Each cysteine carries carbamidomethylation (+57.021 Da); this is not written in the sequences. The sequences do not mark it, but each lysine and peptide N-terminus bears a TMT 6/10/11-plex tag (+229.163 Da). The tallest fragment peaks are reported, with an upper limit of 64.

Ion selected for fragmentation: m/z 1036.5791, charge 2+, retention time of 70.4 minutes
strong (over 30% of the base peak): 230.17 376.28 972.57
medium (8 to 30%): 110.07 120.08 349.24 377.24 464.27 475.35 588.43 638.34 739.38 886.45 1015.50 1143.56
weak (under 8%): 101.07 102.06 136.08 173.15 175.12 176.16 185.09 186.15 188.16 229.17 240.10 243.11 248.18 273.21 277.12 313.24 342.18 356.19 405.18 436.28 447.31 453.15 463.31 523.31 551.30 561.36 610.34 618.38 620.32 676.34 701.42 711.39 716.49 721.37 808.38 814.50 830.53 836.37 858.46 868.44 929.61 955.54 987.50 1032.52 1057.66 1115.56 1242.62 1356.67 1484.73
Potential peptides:
  FSSSTFEQVNQLVK (0.99)
PTMs: only the fixed ones
Precursor mass error: +3.9 ppm
Explained intensity: 71%
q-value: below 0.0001
Protein: Vitamin D-binding protein (Gc, P21614)
Position in protein: 52-65
Protein's organism: Mus musculus
Peak assignments:
- intact tag, 230.17
- y1, 376.28
- b7, 1015.50
- b8, 1143.56
- y2, 475.35
- imm. F, 120.08
- b5, 739.38
- b1, 377.24
- b6, 886.45
- b4, 638.34
- a1, 349.24
- y3, 588.43
- b2, 464.27
- b3, 551.30
- y5, 830.53
- a6, 858.46
- b9, 1242.62
- imm. Q, 101.07
- b5-H2O, 721.37
- a5, 711.39
- internal-NQ, 243.11
- a4, 610.34
- b10, 1356.67
- a7, 987.50
- y4, 716.49
- a2, 436.28
- a3, 523.31
- a8, 1115.56
- internal-FE, 277.12
- internal-NQL, 356.19
- imm. E, 102.06
- b6-H2O, 868.44
- internal-FEQ, 405.18
- internal-QVN, 342.18
- b11, 1484.73
- b4-H2O, 620.32
- y7, 1057.66
- y6, 929.61

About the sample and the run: The sample was sourced from Mus musculus. Experimental condition: material: skeletal muscle. Enzyme: trypsin. Which instrument? Q Exactive HF.